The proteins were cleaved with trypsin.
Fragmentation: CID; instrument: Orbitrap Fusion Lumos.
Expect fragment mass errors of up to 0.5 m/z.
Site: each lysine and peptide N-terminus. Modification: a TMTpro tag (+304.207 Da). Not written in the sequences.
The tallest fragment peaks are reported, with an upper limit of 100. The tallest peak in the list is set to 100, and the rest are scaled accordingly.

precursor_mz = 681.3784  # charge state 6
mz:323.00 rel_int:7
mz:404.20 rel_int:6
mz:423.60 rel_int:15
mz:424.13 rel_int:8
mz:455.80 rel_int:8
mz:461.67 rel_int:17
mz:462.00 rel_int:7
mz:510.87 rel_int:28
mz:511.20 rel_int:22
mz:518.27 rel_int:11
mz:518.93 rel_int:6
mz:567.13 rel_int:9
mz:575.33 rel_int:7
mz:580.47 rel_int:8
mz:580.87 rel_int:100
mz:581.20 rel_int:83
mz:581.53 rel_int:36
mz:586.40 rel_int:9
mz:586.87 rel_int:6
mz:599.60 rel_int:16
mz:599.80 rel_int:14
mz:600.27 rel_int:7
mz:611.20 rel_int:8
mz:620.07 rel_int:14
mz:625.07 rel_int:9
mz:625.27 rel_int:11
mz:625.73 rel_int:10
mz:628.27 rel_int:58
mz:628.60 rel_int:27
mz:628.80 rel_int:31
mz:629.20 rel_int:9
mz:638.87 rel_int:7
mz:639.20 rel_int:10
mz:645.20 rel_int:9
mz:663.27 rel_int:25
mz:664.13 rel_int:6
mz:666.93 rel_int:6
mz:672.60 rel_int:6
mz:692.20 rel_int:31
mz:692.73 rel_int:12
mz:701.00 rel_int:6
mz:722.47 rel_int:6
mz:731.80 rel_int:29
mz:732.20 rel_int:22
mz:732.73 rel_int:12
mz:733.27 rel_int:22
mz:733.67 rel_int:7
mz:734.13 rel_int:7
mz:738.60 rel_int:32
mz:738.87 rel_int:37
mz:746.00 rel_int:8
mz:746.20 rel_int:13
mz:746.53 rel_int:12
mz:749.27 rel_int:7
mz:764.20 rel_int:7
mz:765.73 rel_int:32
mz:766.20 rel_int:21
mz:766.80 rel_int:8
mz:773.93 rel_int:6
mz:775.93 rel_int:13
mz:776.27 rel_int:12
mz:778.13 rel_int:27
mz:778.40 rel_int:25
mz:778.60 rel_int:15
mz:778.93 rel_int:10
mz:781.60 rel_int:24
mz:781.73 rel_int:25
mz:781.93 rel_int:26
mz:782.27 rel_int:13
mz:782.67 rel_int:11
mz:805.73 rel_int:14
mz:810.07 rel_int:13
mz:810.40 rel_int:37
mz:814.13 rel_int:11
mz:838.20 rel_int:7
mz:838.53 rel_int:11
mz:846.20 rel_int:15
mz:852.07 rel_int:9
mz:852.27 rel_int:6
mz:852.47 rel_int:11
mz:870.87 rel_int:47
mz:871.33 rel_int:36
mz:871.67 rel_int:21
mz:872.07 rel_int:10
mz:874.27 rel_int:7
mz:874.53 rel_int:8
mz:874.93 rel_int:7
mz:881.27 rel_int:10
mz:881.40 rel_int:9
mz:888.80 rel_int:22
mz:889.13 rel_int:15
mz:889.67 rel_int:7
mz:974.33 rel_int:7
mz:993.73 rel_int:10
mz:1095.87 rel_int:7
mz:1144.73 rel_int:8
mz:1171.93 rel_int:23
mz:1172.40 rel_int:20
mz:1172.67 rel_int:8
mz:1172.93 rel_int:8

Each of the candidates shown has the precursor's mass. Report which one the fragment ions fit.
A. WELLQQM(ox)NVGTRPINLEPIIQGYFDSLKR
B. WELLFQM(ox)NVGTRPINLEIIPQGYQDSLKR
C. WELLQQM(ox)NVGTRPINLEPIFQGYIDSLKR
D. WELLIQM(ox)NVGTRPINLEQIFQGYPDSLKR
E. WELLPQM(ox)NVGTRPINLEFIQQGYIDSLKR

Option C.

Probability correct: 99%
Assigned peaks: {"462.00": "y5(2+)", "628.60": "y8(2+)", "871.33": "y12(2+)", "889.13": "b12(2+)", "1172.40": "b17(2+)"}